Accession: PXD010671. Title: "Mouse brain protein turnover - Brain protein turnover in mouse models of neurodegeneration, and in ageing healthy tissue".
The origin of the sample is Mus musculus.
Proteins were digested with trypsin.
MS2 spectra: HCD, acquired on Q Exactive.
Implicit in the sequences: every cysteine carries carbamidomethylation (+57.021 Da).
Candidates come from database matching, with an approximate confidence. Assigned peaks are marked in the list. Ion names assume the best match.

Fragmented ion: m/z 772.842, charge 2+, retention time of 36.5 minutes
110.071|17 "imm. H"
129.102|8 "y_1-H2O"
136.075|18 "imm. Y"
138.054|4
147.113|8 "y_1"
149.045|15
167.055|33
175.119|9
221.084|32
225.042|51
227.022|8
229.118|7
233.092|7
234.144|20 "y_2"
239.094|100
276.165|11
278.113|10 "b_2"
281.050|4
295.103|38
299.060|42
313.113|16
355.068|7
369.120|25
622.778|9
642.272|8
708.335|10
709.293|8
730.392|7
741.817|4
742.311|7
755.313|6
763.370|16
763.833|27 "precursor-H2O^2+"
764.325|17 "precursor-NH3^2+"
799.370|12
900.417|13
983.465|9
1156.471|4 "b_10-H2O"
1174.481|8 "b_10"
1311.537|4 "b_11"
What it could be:
* YNTDCVQGLTHSK with a sodium ion in place of a proton (+21.982 Da) (unlocalised) (tentative, 40%)